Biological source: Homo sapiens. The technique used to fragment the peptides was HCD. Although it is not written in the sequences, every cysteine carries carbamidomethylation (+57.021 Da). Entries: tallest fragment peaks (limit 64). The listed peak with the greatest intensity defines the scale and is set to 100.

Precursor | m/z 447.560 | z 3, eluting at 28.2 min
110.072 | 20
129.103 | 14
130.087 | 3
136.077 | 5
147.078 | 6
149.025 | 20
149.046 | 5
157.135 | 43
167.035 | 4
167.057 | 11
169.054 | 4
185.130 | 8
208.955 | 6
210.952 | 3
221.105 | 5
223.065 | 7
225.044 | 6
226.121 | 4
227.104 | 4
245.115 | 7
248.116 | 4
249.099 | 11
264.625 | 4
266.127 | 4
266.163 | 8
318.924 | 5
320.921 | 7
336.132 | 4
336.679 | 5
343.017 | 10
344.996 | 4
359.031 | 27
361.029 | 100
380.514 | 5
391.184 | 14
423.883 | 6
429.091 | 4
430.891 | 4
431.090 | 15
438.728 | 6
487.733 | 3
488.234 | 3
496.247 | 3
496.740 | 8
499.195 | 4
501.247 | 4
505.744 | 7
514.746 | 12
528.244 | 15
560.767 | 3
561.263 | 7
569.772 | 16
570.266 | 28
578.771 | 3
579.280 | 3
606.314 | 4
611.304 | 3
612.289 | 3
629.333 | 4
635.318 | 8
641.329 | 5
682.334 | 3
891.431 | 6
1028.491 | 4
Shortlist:
  ALQHSYLHKDE (prob. 99%)
Molecular formula: C59H89N17O19 | Calculated mass: 1339.6521 Da | Bond coverage: 7 of 10 | From protein: Cyclin-dependent kinase 4 (CDK4, P11802) | Position in protein: 289-299 | Neutral mass: 1339.658 Da | Order not shown by the fragments: S5-Y6, K9-E11
Interpreted peaks:
mz,ion
110.072,imm(H)
136.077,imm(Y)
157.135,a2
185.130,b2
264.625,y4(2+)
391.184,y3
423.883,y10(3+)
501.247,HSYL internal
505.744,y8-H2O(2+)
514.746,y8(2+)
528.244,y4
569.772,y9-H2O(2+)
570.266,y9-NH3(2+)
578.771,y9(2+)
635.318,y10(2+)
641.329,y5
682.334,b6-H2O
891.431,y7
1028.491,y8